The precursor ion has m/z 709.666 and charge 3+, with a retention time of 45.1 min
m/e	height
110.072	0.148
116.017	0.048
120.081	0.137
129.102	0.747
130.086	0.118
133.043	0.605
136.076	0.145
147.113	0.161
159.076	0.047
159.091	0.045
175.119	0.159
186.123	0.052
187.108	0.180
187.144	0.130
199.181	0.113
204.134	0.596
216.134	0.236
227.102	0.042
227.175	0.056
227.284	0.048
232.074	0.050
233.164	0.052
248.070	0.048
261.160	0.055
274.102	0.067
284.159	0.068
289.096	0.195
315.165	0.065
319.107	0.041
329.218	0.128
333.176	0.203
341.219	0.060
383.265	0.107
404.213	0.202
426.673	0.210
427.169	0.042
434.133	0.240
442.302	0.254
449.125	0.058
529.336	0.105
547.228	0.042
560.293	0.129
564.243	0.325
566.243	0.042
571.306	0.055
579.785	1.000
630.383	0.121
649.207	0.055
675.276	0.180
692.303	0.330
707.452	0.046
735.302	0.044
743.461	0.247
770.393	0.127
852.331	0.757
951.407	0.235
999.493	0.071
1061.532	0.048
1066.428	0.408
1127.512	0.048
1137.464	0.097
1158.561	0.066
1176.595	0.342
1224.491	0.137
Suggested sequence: SKLLSTLC(cam)SADVC(cam)QC(cam)AEGK [confident]
PTMs: carbamidomethylation on C8, carbamidomethylation on C13 and carbamidomethylation on C15; Molecular formula: C85H147N25O32S3; Explained intensity: 72%; Cleavages seen: 17 of 18; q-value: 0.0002; Protein match: C4a anaphylatoxin (A0ABI7YU38); Neutral mass: 2125.976 Da
Fragment ions:
  147.113 y1
  204.134 y2
  333.176 y3
  404.213 y4
  564.243 y5
  692.303 y6
  852.331 y7
  426.673 y7^2+
  951.407 y8
  1066.428 y9
  1137.464 y10
  1224.491 y11
  216.134 b2
  329.218 b3
  442.302 b4
  529.336 b5
  630.383 b6
  743.461 b7
  1176.595 b11
  129.102 y1-18
  130.086 y1-17
  186.123 y2-18
  187.108 y2-17
  315.165 y3-18
  675.276 y6-17
  159.076 internal SA
  199.181 internal LL-28
  227.175 internal LL
  232.074 internal C(cam)A
  248.070 internal C(cam)S
  274.102 internal SAD
  289.096 internal C(cam)Q
  319.107 internal C(cam)SA
  434.133 internal C(cam)SAD
  449.125 internal C(cam)QC(cam)
  133.043 imm(C(cam))

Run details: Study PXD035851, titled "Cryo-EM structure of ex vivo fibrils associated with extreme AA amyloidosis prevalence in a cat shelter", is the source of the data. Species sampled: Felis catus. The sample: strain: domestic short hair; material: kidney; health: AA amyloidosis with renal failure; setting: animal shelter. The peptides come from proteins digested with trypsin. Data were collected with HCD fragmentation on Q Exactive.